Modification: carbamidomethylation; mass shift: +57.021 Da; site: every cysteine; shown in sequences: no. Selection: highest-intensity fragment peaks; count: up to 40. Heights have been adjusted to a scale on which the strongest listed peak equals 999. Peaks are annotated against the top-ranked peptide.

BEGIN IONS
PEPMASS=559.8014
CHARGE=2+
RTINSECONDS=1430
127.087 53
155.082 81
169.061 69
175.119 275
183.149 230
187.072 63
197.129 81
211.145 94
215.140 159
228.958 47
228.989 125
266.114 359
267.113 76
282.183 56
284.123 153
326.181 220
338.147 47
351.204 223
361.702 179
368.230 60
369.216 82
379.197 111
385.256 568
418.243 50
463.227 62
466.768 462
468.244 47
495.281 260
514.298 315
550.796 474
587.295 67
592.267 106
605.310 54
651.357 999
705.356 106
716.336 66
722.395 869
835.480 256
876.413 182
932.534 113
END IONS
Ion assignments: 175.119: y1 +R; 385.256: y3 +PI; 514.298: y4 +E; 651.357: y5 +H; 326.181: y5++; 722.395: y6 +A; 361.702: y6++; 835.480: y7 +L; 418.243: y7++; 932.534: y8 +P; 466.768: y8++; 495.281: y9++ +G; 187.072: b2 +EG; 284.123: b3 +P; 468.244: b5 +LA; 605.310: b6 +H; 368.230: y3-NH3; 169.061: b2-H2O; 266.114: b3-H2O; 379.197: b4-H2O; 587.295: b6-H2O; 716.336: b7-H2O; 550.796: precursor-H2O++; 127.087: GP-CO internal; 155.082: GP internal; 183.149: PL-CO internal; 211.145: PL internal; 282.183: PLA internal; 338.147: AHE internal
First choice: EGPLAHEPIR, confident
Formula: C49H79N15O15; Precursor error: +0.2 ppm; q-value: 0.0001

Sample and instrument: Experimental condition: organism: Metallosphaera javensis; material: whole cells; treatment: none (host monoculture). Protease used: trypsin. Setup: Orbitrap Exploris 480, HCD.